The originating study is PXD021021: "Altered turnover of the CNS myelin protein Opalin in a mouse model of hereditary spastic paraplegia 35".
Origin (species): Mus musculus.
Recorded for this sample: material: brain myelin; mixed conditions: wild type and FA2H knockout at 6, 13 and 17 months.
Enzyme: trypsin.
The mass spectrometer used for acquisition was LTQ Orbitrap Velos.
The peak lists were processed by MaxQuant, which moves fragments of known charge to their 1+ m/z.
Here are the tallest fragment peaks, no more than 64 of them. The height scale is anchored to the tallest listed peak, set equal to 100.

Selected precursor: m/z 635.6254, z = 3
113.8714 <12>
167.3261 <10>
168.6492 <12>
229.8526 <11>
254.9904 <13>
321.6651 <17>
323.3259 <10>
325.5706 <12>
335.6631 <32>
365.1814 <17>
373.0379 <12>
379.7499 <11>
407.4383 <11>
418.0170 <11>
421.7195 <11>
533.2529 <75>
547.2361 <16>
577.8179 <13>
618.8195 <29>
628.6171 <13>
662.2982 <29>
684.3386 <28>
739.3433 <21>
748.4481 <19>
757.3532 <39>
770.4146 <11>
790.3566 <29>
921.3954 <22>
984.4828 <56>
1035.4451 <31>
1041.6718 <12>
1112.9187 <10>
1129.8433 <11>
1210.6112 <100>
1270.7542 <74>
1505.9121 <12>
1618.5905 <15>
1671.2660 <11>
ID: [+229.1629]-C[+71.0371]EHSINMQEPSC[+71.0371]R
Match probability: 0.99
Precursor error: +0.1 ppm
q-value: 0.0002
Protein: Tomoregulin-2 (Tmeff2, Q9QYM9)
Location: 278-290
Organism: Mus musculus
Peaks accounted for:
335.6631: b3^2
533.2529: b2
662.2982: y5
739.3433: b4-H2O
757.3532: b4
790.3566: y6
921.3954: y7
984.4828: b6
1035.4451: y8